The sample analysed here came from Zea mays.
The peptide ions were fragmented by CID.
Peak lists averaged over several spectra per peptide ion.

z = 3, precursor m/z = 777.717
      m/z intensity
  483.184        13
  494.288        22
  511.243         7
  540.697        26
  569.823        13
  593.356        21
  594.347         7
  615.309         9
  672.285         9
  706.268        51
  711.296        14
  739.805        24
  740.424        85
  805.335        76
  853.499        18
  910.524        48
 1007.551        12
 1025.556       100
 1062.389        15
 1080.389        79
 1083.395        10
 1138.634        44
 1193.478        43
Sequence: EHYFEVC[Carbamidomethyl]DIIDGLFVSIFK - very strong
PTMs: carbamidomethylation on C7
Molecular formula: C110H159N23O31S
Intensity explained: 94%
Bonds covered: 11 of 18
Peak identities: 483.184 = b7(2+) | 494.288 = y4 | 540.697 = b8(2+) | 569.823 = y10(2+) | 593.356 = y5 | 706.268 = b5 | 711.296 = b11(2+) | 739.805 = b12(2+) | 740.424 = y6 | 805.335 = b6 | 853.499 = y7 | 910.524 = y8 | 1007.551 = y9-18 | 1025.556 = y9 | 1062.389 = b8-18 | 1080.389 = b8 | 1138.634 = y10 | 1193.478 = b9